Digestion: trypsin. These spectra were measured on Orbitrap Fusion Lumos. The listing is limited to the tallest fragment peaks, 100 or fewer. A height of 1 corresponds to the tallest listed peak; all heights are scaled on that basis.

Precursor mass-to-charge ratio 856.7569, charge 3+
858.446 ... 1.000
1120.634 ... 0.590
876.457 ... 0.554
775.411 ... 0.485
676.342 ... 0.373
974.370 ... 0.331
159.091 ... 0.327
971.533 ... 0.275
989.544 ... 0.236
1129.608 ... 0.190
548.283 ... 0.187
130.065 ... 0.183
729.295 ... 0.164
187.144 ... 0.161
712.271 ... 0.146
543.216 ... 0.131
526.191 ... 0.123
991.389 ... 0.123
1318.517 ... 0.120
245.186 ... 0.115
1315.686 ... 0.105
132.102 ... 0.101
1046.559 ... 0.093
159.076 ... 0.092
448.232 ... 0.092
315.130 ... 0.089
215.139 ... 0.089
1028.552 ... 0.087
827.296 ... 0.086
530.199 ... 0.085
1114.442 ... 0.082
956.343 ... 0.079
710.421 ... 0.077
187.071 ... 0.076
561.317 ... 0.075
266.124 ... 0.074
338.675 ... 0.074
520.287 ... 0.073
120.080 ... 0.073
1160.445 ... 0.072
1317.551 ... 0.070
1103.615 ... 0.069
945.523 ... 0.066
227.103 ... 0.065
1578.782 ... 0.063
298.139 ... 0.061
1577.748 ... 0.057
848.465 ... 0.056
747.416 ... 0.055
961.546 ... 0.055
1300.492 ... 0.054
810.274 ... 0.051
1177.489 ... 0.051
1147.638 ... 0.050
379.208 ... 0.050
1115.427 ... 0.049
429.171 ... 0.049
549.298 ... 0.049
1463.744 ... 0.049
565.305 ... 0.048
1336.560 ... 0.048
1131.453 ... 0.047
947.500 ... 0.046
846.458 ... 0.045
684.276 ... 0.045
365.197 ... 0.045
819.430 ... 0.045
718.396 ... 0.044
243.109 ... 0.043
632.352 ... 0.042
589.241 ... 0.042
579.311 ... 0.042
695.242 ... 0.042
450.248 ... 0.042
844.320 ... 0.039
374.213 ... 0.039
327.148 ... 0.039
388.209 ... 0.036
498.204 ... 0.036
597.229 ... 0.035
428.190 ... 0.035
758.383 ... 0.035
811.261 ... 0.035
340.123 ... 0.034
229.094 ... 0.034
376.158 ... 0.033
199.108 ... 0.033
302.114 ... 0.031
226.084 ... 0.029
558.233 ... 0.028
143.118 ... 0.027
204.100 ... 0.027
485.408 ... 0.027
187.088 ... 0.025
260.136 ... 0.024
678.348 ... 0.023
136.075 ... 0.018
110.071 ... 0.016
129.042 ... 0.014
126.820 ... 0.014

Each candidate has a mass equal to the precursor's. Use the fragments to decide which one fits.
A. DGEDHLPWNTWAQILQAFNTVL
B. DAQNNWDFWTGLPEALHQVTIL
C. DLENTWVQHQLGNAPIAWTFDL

Chosen: B (DAQNNWDFWTGLPEALHQVTIL).

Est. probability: 0.99
Assignments:
110.071  imm. H
120.080  imm. F
132.102  y1
159.076  a2
159.091  imm. W
187.071  b2
245.186  y2
298.139  internal PEA
315.130  b3
379.208  internal LHQ
428.190  internal AQNN
429.171  b4
450.248  internal ALHQ
526.191  b5-NH3
530.199  internal NNWD
543.216  b5
548.283  internal PEALH
676.342  internal PEALHQ
710.421  y6
712.271  b6-NH3
729.295  b6
827.296  b7-NH3
844.320  b7
974.370  b8-NH3
991.389  b8
1103.615  y10-NH3
1120.634  y10
1160.445  b9-NH3
1318.517  b11-NH3